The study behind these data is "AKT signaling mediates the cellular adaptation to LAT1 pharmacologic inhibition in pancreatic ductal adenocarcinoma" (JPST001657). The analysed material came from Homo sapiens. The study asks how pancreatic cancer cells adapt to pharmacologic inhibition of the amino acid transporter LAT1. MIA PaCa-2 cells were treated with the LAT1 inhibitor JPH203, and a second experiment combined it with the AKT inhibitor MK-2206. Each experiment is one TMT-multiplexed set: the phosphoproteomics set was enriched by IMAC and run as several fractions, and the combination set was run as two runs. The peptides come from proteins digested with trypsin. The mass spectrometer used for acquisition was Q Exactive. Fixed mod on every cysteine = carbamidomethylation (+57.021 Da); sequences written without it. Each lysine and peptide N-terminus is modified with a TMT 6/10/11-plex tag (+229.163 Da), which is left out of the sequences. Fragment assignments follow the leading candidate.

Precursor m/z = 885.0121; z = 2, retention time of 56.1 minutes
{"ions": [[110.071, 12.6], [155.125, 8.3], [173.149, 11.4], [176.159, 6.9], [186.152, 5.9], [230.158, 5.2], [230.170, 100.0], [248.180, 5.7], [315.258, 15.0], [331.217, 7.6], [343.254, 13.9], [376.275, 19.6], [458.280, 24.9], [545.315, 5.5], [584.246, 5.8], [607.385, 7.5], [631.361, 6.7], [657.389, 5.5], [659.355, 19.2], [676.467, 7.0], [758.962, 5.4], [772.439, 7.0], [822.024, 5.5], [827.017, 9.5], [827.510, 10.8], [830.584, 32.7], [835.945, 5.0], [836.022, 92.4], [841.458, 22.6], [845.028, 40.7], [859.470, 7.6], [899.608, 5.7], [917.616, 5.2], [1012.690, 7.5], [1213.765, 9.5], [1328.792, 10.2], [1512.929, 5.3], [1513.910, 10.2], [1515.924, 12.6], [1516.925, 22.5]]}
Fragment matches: {"y1": 376.275, "y3": 830.584, "b1": 343.254, "b2": 458.280, "b3": 545.315, "b4": 659.355, "b5": 772.439, "y4-H3PO4": 899.608, "y5-H3PO4": 1012.690, "y7-H3PO4": 1213.765, "y7-H3PO4++": 607.385, "y8-H3PO4": 1328.792, "b6-H3PO4": 841.458, "a1": 315.258, "a4": 631.361, "prec-H3PO4++": 836.022, "intact tag": 230.170}
Plausible peptides:
1. IDSNIS(ph)PKK | 99%
Mods: phosphorylation on S6; Elemental formula: C67[13C]12H137N15[15N]3O24P; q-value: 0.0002; Protein's organism: Homo sapiens; Observed mass: 1768.010 Da